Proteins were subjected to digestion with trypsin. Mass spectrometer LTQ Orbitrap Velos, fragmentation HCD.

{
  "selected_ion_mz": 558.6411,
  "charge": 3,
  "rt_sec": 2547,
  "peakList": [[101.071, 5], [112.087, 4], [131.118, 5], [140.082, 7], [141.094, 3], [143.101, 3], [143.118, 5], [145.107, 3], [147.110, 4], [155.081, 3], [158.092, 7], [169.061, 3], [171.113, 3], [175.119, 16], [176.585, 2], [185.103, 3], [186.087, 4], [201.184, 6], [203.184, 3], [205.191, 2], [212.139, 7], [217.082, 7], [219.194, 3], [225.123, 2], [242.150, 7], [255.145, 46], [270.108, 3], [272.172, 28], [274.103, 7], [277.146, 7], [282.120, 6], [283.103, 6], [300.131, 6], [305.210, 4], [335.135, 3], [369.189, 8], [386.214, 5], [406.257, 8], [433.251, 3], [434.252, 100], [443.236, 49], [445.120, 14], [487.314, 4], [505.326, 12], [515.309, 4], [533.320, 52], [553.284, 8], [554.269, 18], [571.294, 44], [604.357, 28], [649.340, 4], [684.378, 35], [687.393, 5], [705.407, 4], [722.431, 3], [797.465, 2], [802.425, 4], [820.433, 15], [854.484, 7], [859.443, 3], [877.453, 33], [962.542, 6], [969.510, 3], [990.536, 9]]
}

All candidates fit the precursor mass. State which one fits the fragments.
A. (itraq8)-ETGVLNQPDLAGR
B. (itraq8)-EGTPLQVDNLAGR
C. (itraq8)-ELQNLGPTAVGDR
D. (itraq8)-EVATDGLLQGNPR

Candidate D. Counting the matched b and y ions gives 2 for A, 2 for B, 3 for C and 16 for D.

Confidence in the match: 0.99
Ion assignments:
ion	m/z
y1	175.119
y2	272.172
y3	386.214
y4	443.236
y5	571.294
y6	684.378
y7	797.465
y8	854.484
y9	969.510
b1	434.252
b2	533.320
b3	604.357
b4	705.407
b5	820.433
b6	877.453
b7	990.536
y1-NH3	158.092
y2-NH3	255.145
y3-NH3	369.189
y5-NH3	554.269
b2-H2O	515.309
b4-H2O	687.393
b5-H2O	802.425
b6-H2O	859.443
a1	406.257
a2	505.326
a7	962.542
internal VA-CO	143.118
internal VA	171.113
internal QG	186.087
internal TD	217.082
internal LQ	242.150
internal TDG	274.103
internal QGN	300.131
Q immonium	101.071
R-NH3 immonium	112.087
whole tag	305.210